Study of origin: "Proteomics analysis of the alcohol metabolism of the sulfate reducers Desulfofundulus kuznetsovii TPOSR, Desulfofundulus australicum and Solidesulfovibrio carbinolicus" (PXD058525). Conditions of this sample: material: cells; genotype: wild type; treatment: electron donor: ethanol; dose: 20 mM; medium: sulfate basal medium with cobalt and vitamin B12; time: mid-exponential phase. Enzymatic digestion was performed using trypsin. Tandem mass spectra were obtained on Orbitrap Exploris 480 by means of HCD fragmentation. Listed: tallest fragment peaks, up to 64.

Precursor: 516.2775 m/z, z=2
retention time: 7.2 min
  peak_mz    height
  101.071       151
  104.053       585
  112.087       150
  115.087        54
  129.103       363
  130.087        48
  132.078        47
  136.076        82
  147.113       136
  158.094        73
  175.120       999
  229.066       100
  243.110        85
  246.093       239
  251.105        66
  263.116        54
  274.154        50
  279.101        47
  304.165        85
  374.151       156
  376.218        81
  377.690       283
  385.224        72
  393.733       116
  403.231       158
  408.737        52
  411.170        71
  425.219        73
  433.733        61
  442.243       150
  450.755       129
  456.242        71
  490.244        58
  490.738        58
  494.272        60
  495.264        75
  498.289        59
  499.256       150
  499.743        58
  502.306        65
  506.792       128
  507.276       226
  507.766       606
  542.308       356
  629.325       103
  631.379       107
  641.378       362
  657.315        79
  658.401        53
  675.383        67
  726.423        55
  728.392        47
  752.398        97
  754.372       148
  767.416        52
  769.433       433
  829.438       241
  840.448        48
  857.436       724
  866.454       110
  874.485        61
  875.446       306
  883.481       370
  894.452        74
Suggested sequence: MNQVRVER
Match probability: 0.99
Mods: none | Elemental formula: C41H74N16O13S | Theoretical neutral mass: 1030.5342 Da | Precursor mass error: +6.1 ppm | Bonds covered: 6 of 7 | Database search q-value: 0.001 | Observed mass: 1030.540 Da
Ion assignments: 101.07 imm. Q, 104.05 imm. M, 112.09 imm. R-NH3, 158.09 y1-NH3+, 175.12 y1+, 229.07 b2-NH3+, 243.11 internal NQ, 246.09 b2+, 304.17 y2+, 374.15 b3+, 385.22 y3-H2O+, 393.73 y6++, 403.23 y3+, 442.24 y7-NH3++, 450.76 y7++, 507.28 prec-H2O++, 507.77 prec-NH3++, 542.31 y4-NH3+, 629.33 b5+, 641.38 y5-NH3+, 658.40 y5+, 728.39 b6+, 769.43 y6-NH3+, 829.44 a7+, 857.44 b7+, 883.48 y7-NH3+